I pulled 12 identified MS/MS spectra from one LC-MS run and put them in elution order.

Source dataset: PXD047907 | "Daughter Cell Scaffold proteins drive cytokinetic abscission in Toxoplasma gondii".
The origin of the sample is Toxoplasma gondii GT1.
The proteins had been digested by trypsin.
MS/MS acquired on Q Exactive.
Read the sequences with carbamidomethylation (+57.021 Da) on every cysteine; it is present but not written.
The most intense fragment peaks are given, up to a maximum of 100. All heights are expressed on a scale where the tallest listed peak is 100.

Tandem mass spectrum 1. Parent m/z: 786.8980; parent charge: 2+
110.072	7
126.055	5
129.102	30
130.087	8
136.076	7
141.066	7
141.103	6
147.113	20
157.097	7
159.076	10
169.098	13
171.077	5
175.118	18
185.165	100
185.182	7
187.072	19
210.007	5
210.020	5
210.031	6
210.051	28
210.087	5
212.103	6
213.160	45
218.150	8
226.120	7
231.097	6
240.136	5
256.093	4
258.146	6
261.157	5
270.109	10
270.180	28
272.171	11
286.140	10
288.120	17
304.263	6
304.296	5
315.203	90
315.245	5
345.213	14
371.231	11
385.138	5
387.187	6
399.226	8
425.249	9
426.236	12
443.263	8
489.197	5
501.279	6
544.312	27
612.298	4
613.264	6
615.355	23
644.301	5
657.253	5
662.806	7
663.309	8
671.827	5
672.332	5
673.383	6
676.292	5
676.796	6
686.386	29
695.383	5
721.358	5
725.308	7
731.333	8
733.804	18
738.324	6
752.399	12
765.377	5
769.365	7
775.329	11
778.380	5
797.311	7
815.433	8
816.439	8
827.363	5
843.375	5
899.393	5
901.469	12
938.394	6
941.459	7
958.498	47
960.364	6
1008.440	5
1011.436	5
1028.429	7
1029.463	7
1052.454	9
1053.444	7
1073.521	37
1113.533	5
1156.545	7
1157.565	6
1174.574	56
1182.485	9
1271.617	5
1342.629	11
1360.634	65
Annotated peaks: 147.113 [y1 +K], 218.150 [y2 +A], 315.203 [y3 +P], 443.263 [y4 +Q], 544.312 [y5 +T], 615.355 [y6 +A], 686.386 [y7 +A], 901.469 [y9 +NT], 958.498 [y10 +G], 1073.521 [y11 +D], 1174.574 [y12 +T], 1360.634 [y14 +GE], 213.160 [b2 +LV], 270.180 [b3 +G], 399.226 [b4 +E], 672.332 [b7 +TDG], 129.102 [y1-H2O], 130.087 [y1-NH3], 425.249 [y4-H2O], 426.236 [y4-NH3], 941.459 [y10-NH3], 1156.545 [y12-H2O], 1157.565 [y12-NH3], 1342.629 [y14-H2O], 671.827 [y14-H2O^2], 721.358 [y15-H2O^2], 185.165 [a2], 371.231 [a4], 778.380 [precursor-NH3^2], 141.103 [internal PA-CO], 157.097 [internal VG], 159.076 [internal GE-CO], 169.098 [internal PA], 187.072 [internal GE], 226.120 [internal QP], 231.097 [internal ET], 270.109 [internal GET-H2O], 286.140 [internal VGE], 288.120 [internal GET], 387.187 [internal VGET]
Likeliest peptide: LVGETDGNTAATQPAK 99%
Mods: none; Cleavages seen: 13 of 15; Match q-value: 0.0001; From protein: mRNA (guanine-N(7))-methyltransferase (TGGT1_272720, S7V416); Order not fixed by the main ion series: L1-V2, N8-T9

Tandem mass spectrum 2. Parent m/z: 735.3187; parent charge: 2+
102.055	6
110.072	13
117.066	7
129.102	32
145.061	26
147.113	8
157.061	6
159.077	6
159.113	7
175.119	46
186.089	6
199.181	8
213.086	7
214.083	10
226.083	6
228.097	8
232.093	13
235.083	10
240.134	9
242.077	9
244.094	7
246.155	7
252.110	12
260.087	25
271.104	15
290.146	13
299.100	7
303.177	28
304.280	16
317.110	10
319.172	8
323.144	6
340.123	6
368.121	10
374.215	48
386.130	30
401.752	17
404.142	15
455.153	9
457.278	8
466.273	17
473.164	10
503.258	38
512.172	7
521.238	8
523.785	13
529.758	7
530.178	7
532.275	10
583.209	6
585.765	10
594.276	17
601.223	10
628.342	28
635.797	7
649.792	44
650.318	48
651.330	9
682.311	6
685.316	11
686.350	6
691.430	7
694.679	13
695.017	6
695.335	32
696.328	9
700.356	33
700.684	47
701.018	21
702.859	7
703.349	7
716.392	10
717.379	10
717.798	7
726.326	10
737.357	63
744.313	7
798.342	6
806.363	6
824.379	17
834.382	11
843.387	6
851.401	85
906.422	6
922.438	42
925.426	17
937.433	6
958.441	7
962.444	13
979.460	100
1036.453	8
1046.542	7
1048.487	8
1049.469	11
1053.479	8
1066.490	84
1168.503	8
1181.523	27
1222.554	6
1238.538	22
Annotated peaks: 175.119 [y1 +R], 246.155 [y2 +A], 303.177 [y3 +G], 374.215 [y4 +A], 503.258 [y5 +E], 650.318 [y6 +F], 737.357 [y7 +S], 851.401 [y8 +N], 922.438 [y9 +A], 979.460 [y10 +G], 1066.490 [y11 +S], 1181.523 [y12 +D], 1238.538 [y13 +G], 145.061 [b2 +SG], 232.093 [b3 +S], 404.142 [b5 +GD], 834.382 [y8-NH3], 962.444 [y10-NH3], 1048.487 [y11-H2O], 1049.469 [y11-NH3], 214.083 [b3-H2O], 271.104 [b4-H2O], 386.130 [b5-H2O], 473.164 [b6-H2O], 530.178 [b7-H2O], 601.223 [b8-H2O], 117.066 [a2], 186.089 [internal AN], 242.077 [internal SGD-H2O], 260.087 [internal SGD], 317.110 [internal GSGD], 102.055 [imm E]
Likeliest peptide: SGSGDSGANSFEAGAR 99%
Mods: none; Cleavages seen: 14 of 15; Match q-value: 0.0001; From protein: Chorein N-terminal domain-containing protein (TGGT1_291180, S7VY12); Order not fixed by the main ion series: S1-G2

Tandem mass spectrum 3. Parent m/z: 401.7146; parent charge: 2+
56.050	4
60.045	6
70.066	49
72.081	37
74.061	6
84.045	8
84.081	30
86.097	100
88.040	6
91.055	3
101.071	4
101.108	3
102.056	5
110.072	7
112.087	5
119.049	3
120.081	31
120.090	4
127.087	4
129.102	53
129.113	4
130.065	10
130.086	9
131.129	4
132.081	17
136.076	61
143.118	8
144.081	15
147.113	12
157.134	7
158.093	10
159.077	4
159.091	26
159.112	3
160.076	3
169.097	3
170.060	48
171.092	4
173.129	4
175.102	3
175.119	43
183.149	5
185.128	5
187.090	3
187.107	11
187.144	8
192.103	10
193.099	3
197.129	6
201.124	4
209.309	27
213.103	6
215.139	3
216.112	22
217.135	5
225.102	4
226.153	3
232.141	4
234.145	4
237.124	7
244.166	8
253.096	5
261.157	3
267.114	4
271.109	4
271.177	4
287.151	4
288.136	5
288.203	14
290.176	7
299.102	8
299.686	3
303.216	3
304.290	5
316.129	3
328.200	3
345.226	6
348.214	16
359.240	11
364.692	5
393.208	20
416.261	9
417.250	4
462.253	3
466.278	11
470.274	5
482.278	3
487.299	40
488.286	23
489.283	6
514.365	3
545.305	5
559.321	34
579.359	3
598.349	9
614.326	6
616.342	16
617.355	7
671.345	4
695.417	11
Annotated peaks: 175.119 [y1 +R], 232.141 [y2 +G], 345.226 [y3 +L], 416.261 [y4 +A], 487.299 [y5 +A], 616.342 [y6 +E], 316.129 [b2 +WE], 158.093 [y1-NH3], 328.200 [y3-NH3], 470.274 [y5-NH3], 288.136 [a2], 84.045 [imm E-H2O], 86.097 [imm L/I], 102.056 [imm E], 112.087 [imm R-NH3], 129.113 [imm R], 159.091 [imm W]
Likeliest peptide: WEAALGR 99%
Mods: none; Cleavages seen: 6 of 6; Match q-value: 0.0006; From protein: Selenide, water dikinase (TGGT1_280560, S7UU79); Order not fixed by the main ion series: none

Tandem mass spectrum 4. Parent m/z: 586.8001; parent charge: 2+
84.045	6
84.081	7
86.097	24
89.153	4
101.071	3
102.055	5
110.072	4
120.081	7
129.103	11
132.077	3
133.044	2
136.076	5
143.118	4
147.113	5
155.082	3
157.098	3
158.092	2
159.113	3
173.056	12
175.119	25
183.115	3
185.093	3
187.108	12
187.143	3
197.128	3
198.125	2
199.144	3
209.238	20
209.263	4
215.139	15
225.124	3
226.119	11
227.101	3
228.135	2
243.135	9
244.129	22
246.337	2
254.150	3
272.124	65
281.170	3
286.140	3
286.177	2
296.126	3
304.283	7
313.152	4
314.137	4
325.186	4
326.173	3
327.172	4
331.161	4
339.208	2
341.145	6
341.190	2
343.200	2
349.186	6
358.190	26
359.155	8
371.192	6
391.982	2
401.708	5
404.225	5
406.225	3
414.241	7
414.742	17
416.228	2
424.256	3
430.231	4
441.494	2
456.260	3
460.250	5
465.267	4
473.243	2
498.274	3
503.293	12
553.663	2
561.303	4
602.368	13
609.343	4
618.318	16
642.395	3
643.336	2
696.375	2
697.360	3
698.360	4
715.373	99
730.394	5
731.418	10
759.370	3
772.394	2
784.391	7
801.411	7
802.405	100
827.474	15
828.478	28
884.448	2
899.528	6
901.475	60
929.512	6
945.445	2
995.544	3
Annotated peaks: 175.119 [y1 +R], 460.250 [y4 +GLD], 561.303 [y5 +T], 618.318 [y6 +G], 715.373 [y7 +P], 358.190 [y7^2], 802.405 [y8 +S], 401.708 [y8^2], 901.475 [y9 +V], 173.056 [b2 +DG], 272.124 [b3 +V], 371.192 [b4 +V], 158.092 [y1-NH3], 697.360 [y7-H2O], 349.186 [y7-H2O^2], 784.391 [y8-H2O], 884.448 [y9-NH3], 244.129 [a3], 343.200 [a4], 129.103 [internal GV-CO], 155.082 [internal PG], 157.098 [internal GV], 159.113 [internal VS-CO], 185.093 [internal SP], 187.108 [internal VS], 199.144 [internal VV], 286.140 [internal GLD], 286.177 [internal VVS], 313.152 [internal PGTG], 86.097 [imm L/I]
Likeliest peptide: DGVVSPGTGLDR 99%
Mods: none; Cleavages seen: 8 of 11; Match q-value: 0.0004; From protein: Glyceraldehyde-3-phosphate dehydrogenase GAPDH2 (TGGT1_269190, S7WDK9); Order not fixed by the main ion series: D1-G2, G9-D11

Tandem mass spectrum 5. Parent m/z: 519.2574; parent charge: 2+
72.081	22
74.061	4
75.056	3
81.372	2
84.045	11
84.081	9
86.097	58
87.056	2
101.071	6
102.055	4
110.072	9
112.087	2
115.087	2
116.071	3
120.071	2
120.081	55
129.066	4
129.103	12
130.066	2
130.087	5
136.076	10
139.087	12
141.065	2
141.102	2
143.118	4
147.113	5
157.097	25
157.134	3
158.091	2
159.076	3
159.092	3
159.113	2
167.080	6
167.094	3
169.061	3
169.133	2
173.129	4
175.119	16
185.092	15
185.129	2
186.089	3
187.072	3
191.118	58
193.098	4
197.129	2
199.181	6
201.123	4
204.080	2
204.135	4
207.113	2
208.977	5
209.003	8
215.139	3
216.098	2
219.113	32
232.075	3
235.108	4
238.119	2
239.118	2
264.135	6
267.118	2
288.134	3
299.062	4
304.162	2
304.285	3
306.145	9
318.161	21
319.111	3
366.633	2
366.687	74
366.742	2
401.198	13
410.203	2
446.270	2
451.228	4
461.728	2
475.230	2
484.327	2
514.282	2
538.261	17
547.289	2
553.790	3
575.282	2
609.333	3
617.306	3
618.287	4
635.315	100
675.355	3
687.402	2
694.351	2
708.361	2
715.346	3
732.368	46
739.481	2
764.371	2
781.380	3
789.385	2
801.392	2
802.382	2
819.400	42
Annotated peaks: 175.119 [y1 +R], 304.162 [y2 +E], 451.228 [y3 +F], 538.261 [y4 +S], 635.315 [y5 +P], 318.161 [y5^2], 732.368 [y6 +P], 366.687 [y6^2], 819.400 [y7 +S], 410.203 [y7^2], 219.113 [b2 +AF], 306.145 [b3 +S], 158.091 [y1-NH3], 617.306 [y5-H2O], 618.287 [y5-NH3], 715.346 [y6-NH3], 801.392 [y7-H2O], 401.198 [y7-H2O^2], 475.230 [y8-NH3^2], 288.134 [b3-H2O], 191.118 [a2], 157.097 [internal SP-CO], 167.080 [internal SP-H2O], 185.092 [internal SP], 207.113 [internal FS-CO], 235.108 [internal FS], 84.045 [imm E-H2O], 102.055 [imm E], 112.087 [imm R-NH3], 120.081 [imm F]
Likeliest peptide: AFSPPSFER 99%
Mods: none; Cleavages seen: 7 of 8; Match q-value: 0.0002; From protein: E1 ubiquitin-activating enzyme (TGGT1_290290, S7UQ93); Order not fixed by the main ion series: A1-F2

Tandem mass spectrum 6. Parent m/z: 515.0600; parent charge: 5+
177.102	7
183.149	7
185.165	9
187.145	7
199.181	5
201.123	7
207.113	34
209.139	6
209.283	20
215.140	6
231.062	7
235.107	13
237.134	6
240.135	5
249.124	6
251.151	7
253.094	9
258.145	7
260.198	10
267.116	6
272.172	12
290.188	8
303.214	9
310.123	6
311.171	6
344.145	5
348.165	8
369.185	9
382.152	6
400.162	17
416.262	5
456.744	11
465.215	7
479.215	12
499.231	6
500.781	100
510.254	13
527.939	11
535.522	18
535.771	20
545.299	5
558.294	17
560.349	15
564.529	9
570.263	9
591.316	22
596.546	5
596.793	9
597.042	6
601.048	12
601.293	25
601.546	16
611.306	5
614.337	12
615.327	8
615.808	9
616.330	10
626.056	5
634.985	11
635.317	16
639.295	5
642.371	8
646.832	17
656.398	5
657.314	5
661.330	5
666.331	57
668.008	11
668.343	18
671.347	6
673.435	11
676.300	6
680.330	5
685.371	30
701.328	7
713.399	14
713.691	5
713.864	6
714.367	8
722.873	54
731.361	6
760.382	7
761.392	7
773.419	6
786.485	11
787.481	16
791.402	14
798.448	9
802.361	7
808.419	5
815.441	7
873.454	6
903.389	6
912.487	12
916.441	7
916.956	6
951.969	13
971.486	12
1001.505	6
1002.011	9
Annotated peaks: 416.262 [y3 +LQR], 773.419 [y6 +EEV], 500.781 [y8^2 +AR], 558.294 [y9^2 +D], 615.808 [y10^2 +D], 666.331 [y11^2 +T], 722.873 [y12^2 +L], 791.402 [y13^2 +H], 527.939 [y13^3], 611.306 [y15^3 +SY], 951.969 [y16^2 +A], 634.985 [y16^3], 1001.505 [y17^2 +V], 668.008 [y17^3], 713.691 [y18^3 +H], 570.263 [b5], 912.487 [y7-NH3], 456.744 [y7-NH3^2], 713.864 [y12-H2O^2], 714.367 [y12-NH3^2], 290.188 [a3], 240.135 [internal VAS-H2O], 258.145 [internal VAS], 400.162 [internal FDH], 499.231 [internal VFDH], 635.317 [y16^3 M+1], 668.343 [y17^3 M+1], 1002.011 [y17^2 M+1]
Likeliest peptide: AVFDHVASYHLTDDAREEVLQR 99%
Mods: none; Cleavages seen: 12 of 21; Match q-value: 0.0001; From protein: DNA replication licensing factor MCM6 (TGGT1_219860, S7V1T5); Order not fixed by the main ion series: A1-D4, S8-Y9, A15-R16, E17-V19, L20-R22

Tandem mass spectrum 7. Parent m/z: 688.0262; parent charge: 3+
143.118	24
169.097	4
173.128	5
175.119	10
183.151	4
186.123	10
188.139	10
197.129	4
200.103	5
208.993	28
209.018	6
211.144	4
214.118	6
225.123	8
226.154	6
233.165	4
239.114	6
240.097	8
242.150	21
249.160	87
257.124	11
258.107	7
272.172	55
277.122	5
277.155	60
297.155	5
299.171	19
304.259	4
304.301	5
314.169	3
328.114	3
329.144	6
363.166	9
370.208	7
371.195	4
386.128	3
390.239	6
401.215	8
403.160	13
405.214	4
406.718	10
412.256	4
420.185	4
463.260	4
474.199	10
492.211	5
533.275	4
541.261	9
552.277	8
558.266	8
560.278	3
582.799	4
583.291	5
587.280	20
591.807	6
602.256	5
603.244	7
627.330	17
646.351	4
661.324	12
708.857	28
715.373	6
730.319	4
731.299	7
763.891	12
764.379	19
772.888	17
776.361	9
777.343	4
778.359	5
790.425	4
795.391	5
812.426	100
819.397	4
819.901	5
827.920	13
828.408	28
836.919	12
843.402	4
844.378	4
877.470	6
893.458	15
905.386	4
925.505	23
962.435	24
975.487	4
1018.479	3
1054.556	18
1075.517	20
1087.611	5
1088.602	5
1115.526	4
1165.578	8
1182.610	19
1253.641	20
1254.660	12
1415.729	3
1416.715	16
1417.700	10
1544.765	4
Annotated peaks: 175.119 [y1 +R], 272.172 [y2 +P], 401.215 [y3 +E], 587.280 [y5 +GE], 715.373 [y6 +K], 812.426 [y7 +P], 406.718 [y7^2], 925.505 [y8 +L], 463.260 [y8^2], 1054.556 [y9 +E], 1182.610 [y10 +Q], 591.807 [y10^2], 1253.641 [y11 +A], 627.330 [y11^2], 1416.715 [y12 +Y], 708.857 [y12^2], 1544.765 [y13 +Q], 772.888 [y13^2], 836.919 [y14^2 +Q], 893.458 [y15^2 +I], 277.155 [b2 +LY], 390.239 [b3 +I], 646.351 [b5 +QQ], 795.391 [y7-NH3], 1165.578 [y10-NH3], 582.799 [y10-H2O^2], 583.291 [y10-NH3^2], 763.891 [y13-H2O^2], 764.379 [y13-NH3^2], 827.920 [y14-H2O^2], 828.408 [y14-NH3^2], 249.160 [a2], 183.151 [internal LP-CO], 186.123 [internal KG], 200.103 [internal AQ], 211.144 [internal LP], 226.154 [internal PK], 240.097 [internal QE-H2O], 242.150 [internal IQ], 257.124 [internal QQ], 258.107 [internal QE], 329.144 [internal AQE], 363.166 [internal QYA], 370.208 [internal IQQ], 371.195 [internal QEL], 405.214 [internal YIQ], 420.185 [internal QQY], 492.211 [internal YAQE], 533.275 [internal YIQQ], 541.261 [internal PKGEE]
Likeliest peptide: LYIQQYAQELPKGEEPR 99%
Mods: none; Cleavages seen: 14 of 16; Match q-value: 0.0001; From protein: proteasome endopeptidase complex (TGGT1_223590, S7UWB3); Order not fixed by the main ion series: L1-Y2, G13-E14

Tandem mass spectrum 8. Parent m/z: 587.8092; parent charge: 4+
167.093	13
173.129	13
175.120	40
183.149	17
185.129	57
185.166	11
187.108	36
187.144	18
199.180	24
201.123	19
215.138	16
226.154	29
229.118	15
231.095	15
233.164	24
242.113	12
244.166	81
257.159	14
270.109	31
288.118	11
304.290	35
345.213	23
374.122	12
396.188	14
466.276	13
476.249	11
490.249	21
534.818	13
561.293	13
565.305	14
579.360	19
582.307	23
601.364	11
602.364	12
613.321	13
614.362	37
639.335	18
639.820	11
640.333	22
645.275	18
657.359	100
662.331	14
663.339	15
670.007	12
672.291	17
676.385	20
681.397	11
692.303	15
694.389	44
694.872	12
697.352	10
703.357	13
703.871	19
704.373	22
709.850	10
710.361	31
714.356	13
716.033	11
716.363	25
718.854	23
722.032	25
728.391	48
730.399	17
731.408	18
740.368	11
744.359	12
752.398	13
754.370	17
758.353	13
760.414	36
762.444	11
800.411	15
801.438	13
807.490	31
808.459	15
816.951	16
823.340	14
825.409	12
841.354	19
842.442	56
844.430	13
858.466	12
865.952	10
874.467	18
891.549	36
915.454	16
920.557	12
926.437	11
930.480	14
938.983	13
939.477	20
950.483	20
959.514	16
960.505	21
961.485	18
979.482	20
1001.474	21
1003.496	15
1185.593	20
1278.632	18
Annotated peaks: 244.166 [y2 +PK], 345.213 [y3 +T], 657.359 [y7], 728.391 [y8 +A], 842.442 [y9 +N], 979.482 [y10 +H], 490.249 [y10^2], 582.307 [y12^2 +IA], 1278.632 [y13 +D], 639.820 [y13^2], 703.871 [y14^2 +K], 760.414 [y15^2 +I], 816.951 [y16^2 +L], 874.467 [y17^2 +D], 938.983 [y18^2 +E], 1003.496 [y19^2 +E], 722.032 [y21^3 +GT], 185.129 [b2 +AL], 1185.593 [b11], 226.154 [y2-H2O], 639.335 [y7-H2O], 640.333 [y7-NH3], 825.409 [y9-NH3], 961.485 [y10-H2O], 694.872 [y14-H2O^2], 808.459 [y16-NH3^2], 865.952 [y17-NH3^2], 930.480 [y18-NH3^2], 242.113 [internal PSG], 270.109 [internal GTE-H2O], 288.118 [internal GTE], 704.373 [y14^2 M+1], 939.477 [y18^2 M+1]
Likeliest peptide: ALGTEEDLIKDIAHNAPSGATPK 99%
Mods: none; Cleavages seen: 15 of 22; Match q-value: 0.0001; From protein: Phosphatidylethanolamine-binding protein (TGGT1_290300, S7W4D5); Order not fixed by the main ion series: A1-L2, G3-T4, I12-A13, P17-A20, P22-K23

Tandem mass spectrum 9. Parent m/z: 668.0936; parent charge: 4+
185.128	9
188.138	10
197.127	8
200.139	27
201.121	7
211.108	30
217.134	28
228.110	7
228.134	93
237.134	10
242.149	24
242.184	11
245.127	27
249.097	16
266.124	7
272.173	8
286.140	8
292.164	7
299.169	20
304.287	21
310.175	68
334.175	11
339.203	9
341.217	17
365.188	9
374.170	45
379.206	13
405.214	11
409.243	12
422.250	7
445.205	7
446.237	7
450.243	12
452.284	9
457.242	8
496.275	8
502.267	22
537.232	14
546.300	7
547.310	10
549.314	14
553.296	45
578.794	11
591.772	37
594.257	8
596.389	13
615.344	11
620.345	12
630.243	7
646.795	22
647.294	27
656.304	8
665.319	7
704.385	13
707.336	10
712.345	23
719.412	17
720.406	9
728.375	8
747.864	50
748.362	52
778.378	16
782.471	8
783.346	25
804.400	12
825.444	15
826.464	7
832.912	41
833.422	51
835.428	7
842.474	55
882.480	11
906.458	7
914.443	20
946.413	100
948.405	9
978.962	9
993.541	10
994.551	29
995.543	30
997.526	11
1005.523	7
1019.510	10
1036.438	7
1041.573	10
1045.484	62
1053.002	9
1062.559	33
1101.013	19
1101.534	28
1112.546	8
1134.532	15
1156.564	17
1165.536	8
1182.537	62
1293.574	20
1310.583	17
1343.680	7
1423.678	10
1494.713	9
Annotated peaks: 310.175 [y2 +YK], 409.243 [y3 +V], 496.275 [y4 +S], 553.296 [y5 +G], 783.346 [y7 +DD], 946.413 [y8 +Y], 1045.484 [y9 +V], 1182.537 [y10 +H], 591.772 [y10^2], 1310.583 [y11 +Q], 1423.678 [y12 +I], 712.345 [y12^2], 1494.713 [y13 +A], 747.864 [y13^2], 804.400 [y14^2 +L], 832.912 [y15^2 +G], 914.443 [y16^2 +Y], 978.962 [y17^2 +E], 1101.013 [y19^2 +PF], 228.134 [b2 +LN], 341.217 [b3 +I], 842.474 [b7], 1005.523 [b8 +Y], 1062.559 [b9 +G], 292.164 [y2-H2O], 1293.574 [y11-NH3], 646.795 [y11-H2O^2], 647.294 [y11-NH3^2], 1156.564 [y20-NH3^2], 211.108 [b2-NH3], 452.284 [b4-NH3], 825.444 [b7-NH3], 200.139 [a2], 185.128 [internal LA], 217.134 [internal PF-CO], 237.134 [internal HV], 242.149 [internal IQ], 242.184 [internal IK], 245.127 [internal PF], 266.124 [internal QH], 334.175 [internal YGL], 374.170 [internal PFE], 379.206 [internal IQH], 405.214 [internal YGLA], 450.243 [internal AIQH], 502.267 [internal KPFE], 537.232 [internal PFEY], 594.257 [internal PFEYG], 707.336 [internal PFEYGL], 748.362 [y13^2 M+1]
Likeliest peptide: LNIKPFEYGLAIQHVYDDGSVYK 99%
Mods: none; Cleavages seen: 18 of 22; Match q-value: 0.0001; From protein: 60S acidic ribosomal protein P0 (TGGT1_218410, A0A125YFP0); Order not fixed by the main ion series: L1-N2, P5-F6, Y22-K23

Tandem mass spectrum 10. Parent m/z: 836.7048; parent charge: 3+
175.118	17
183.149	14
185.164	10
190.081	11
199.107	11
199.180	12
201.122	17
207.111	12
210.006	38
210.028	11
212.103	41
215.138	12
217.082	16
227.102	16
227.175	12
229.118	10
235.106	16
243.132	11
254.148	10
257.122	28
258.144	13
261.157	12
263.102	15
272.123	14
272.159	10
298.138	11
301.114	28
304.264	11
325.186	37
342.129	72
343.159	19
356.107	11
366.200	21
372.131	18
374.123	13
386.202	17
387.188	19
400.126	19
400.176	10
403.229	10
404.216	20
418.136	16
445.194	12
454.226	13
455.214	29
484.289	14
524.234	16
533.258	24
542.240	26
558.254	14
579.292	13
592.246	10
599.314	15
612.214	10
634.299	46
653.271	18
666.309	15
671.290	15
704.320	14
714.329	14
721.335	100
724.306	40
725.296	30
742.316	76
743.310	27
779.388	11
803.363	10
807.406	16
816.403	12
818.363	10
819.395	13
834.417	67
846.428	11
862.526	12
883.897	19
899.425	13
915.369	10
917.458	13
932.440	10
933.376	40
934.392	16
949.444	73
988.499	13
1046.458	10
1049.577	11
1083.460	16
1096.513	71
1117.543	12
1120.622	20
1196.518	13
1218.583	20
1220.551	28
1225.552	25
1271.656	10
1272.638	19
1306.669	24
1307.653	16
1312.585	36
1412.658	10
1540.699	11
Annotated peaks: 404.216 [y3 +QEK], 533.258 [y4 +E], 634.299 [y5 +T], 721.335 [y6 +S], 834.417 [y7 +L], 949.444 [y8 +D], 1096.513 [y9 +F], 1225.552 [y10 +E], 1312.585 [y11 +S], 1540.699 [y13 +DL], 883.897 [y15^2 +PE], 418.136 [b4], 742.316 [b7 +PNI], 1196.518 [b11], 258.144 [y2-H2O], 386.202 [y3-H2O], 387.188 [y3-NH3], 816.403 [y7-H2O], 400.126 [b4-H2O], 724.306 [b7-H2O], 725.296 [b7-NH3], 325.186 [internal PNI], 342.129 [internal PED], 372.131 [internal CPN], 445.194 [internal EDLS], 454.226 [internal NIPE], 455.214 [internal IPED], 542.240 [internal PEDLS], 666.309 [internal PNIPED], 671.290 [internal PEDLSE]
Likeliest peptide: EAGCPNIPEDLSEFDLSTEQEK 99%
Mods: only the fixed ones; Cleavages seen: 12 of 21; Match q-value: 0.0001; From protein: aspartate--tRNA ligase (TGGT1_202530, S7WAH7); Order not fixed by the main ion series: E1-C4, P5-I7, P8-E9, D10-L11, Q20-K22

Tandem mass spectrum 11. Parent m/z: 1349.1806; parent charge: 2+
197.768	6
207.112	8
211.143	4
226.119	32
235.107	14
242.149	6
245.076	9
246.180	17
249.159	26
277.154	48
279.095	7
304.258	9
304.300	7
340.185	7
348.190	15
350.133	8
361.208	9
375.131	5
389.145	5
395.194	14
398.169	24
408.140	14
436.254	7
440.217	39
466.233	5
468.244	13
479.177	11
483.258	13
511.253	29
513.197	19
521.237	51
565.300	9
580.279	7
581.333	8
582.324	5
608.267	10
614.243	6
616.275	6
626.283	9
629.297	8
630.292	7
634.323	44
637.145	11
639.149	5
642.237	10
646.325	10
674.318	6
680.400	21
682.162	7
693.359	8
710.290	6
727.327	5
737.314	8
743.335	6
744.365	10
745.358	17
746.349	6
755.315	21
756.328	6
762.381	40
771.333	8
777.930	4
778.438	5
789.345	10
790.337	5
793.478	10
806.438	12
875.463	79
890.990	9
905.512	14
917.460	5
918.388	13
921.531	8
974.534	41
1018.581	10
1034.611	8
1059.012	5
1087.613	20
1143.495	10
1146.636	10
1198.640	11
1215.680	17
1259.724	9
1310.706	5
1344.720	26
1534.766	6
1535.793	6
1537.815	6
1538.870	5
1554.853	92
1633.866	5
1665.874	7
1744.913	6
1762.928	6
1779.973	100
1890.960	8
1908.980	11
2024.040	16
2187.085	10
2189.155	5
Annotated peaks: 246.180 [y2 +VK], 361.208 [y3 +D], 521.237 [y4 +C], 634.323 [y5 +I], 762.381 [y6 +Q], 875.463 [y7 +L], 974.534 [y8 +V], 1087.613 [y9 +L], 1215.680 [y10 +Q], 1344.720 [y11 +E], 1554.853 [y13 +PI], 777.930 [y13^2], 1779.973 [y15 +PQ], 2024.040 [y17 +DE], 2187.085 [y18 +Y], 277.154 [b2 +YL], 440.217 [b3 +Y], 511.253 [b4 +A], 674.318 [b5 +Y], 789.345 [b6 +D], 918.388 [b7 +E], 1143.495 [b9 +PQ], 744.365 [y6-H2O], 745.358 [y6-NH3], 1198.640 [y10-NH3], 1537.815 [y13-NH3], 1665.874 [y14-NH3], 1762.928 [y15-NH3], 771.333 [b6-H2O], 249.159 [a2], 483.258 [a4], 646.325 [a5], 207.112 [internal YA-CO], 211.143 [internal PI], 226.119 [internal PQ], 235.107 [internal YA], 242.149 [internal QL], 245.076 [internal DE], 279.095 [internal YD], 340.185 [internal PIE], 348.190 [internal LYA], 350.133 [internal AYD], 375.131 [internal CDV], 398.169 [internal YAY], 408.140 [internal YDE], 436.254 [internal PQPI], 468.244 [internal QPIE], 479.177 [internal AYDE], 513.197 [internal YAYD], 565.300 [internal PQPIE], 581.333 [internal PIEQL], 680.400 [internal PIEQLV], 693.359 [internal PQPIEQ], 778.438 [y13^2 M+1]
Likeliest peptide: YLYAYDEPQPIEQLVLQICDVK 99%
Mods: only the fixed ones; Cleavages seen: 17 of 21; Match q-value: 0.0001; From protein: Proteasome subunit alpha type (TGGT1_239500, A0A125YQC3); Order not fixed by the main ion series: Y1-L2, P8-Q9, P10-I11, V21-K22

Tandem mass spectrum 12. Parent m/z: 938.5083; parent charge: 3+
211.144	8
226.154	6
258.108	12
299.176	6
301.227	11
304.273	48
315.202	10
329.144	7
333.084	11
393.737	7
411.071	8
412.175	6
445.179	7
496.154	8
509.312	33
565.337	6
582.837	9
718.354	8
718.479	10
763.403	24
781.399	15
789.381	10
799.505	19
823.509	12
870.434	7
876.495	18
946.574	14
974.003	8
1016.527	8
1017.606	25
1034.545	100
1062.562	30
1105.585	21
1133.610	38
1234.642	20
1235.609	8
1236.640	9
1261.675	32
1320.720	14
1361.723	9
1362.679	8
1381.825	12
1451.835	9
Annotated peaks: 565.337 [y5], 781.399 [y7 +SE], 1034.545 [y10 +PGV], 1105.585 [y11 +A], 1234.642 [y12 +E], 1362.679 [y13 +Q], 211.144 [b2 +LP], 799.505 [b8], 946.574 [b9 +F], 1017.606 [b10 +A], 1451.835 [b14], 763.403 [y7-H2O], 1016.527 [y10-H2O], 1320.720 [b13-H2O], 258.108 [internal QE], 329.144 [internal QEA]
Likeliest peptide: LPAPPPLLFAFSSLQEAPGVSEFATVK 90%
Mods: none; Cleavages seen: 10 of 26; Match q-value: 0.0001; From protein: Diphthine--ammonia ligase (TGGT1_202850, S7WAM4); Order not fixed by the main ion series: L1-P2, A3-L8, F11-L14, P18-V20, S21-E22, F23-K27